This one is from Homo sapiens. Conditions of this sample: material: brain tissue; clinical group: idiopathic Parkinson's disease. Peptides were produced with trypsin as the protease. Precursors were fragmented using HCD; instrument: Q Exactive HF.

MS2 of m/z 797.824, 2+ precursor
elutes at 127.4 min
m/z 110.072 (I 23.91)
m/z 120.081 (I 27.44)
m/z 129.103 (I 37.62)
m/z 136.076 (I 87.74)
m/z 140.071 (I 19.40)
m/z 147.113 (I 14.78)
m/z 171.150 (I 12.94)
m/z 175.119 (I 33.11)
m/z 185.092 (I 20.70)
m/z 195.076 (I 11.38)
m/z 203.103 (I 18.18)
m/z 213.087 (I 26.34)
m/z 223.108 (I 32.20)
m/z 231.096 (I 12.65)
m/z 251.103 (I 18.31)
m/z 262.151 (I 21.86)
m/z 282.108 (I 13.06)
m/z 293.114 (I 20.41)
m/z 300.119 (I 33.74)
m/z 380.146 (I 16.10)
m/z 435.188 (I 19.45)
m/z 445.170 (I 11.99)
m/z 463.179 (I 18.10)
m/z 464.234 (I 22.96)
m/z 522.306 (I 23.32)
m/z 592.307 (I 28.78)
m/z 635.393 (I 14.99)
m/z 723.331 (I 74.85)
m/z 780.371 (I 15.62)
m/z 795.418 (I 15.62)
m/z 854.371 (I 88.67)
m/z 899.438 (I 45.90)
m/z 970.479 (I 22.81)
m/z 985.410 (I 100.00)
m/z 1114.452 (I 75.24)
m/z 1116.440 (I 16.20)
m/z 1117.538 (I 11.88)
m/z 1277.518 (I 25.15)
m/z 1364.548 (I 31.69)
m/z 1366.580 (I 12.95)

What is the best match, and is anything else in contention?
  ETSYEMMMQCVSR	99%

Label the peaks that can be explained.
y1+ 175.119; y2+ 262.151; y4+ 464.234; y6+ 723.331; y7+ 854.371; y8+ 985.410; y9+ 1114.452; y10+ 1277.518; y11+ 1364.548; b2+ 231.096; b2-H2O+ 213.087; b3-H2O+ 300.119; b4-H2O+ 463.179; a2+ 203.103; int(SY-CO) 223.108; int(SY) 251.103; int(YE) 293.114; int(SYE) 380.146; Imm-Y 136.076

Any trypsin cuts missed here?
None present.

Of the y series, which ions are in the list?
y1, y2, y4, y6, y7, y8, y9, y10 and y11.